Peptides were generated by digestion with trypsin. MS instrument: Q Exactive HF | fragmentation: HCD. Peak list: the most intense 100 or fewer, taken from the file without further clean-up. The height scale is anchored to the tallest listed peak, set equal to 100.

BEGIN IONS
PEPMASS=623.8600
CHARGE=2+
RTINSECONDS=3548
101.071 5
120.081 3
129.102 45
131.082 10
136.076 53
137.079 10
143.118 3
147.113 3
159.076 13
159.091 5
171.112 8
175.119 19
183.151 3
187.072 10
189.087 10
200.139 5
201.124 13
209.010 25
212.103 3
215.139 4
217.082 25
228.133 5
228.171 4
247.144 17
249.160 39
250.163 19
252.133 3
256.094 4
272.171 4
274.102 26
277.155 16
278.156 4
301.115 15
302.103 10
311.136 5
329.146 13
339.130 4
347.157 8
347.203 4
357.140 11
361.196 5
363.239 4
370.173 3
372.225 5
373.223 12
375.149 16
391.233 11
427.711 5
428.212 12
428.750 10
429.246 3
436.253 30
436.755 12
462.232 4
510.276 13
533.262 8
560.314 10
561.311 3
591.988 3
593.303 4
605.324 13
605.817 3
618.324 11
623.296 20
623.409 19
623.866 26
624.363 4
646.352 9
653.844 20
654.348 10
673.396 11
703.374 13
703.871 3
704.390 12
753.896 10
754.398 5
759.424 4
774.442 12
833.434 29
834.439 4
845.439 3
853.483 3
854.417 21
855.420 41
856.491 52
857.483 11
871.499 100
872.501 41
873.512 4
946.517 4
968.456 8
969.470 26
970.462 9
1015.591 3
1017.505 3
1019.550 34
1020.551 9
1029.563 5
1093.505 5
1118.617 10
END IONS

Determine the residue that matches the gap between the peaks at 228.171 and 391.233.
It works out to 163.062, which fits tyrosine (Y) (residue mass 163.063).

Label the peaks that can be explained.
* 136.076 = imm Y
* 137.079 = imm Y isotope
* 175.119 = y1
* 228.171 = b2
* 347.203 = y3
* 363.239 = a3
* 373.223 = b3-H2O
* 391.233 = b3
* 428.750 = y8²⁺
* 462.232 = y4
* 510.276 = y9²⁺
* 533.262 = y5
* 646.352 = y6
* 759.424 = y7
* 856.491 = y8
* 1019.550 = y9
* 1020.551 = y9 isotope
* 1118.617 = y10

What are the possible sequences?
KVYPILADATR (99%)

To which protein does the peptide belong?
DNA-directed DNA polymerase (BSQ49_02875, A0A3Q8C8X5, Liquorilactobacillus hordei), residues 427 to 437.

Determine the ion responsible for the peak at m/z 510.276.
You are looking at y9²⁺ at m/z 510.276, which corresponds to the last 9 residues (YPILADATR), charge 2+.

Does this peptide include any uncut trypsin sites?
Yes, 1: after K1.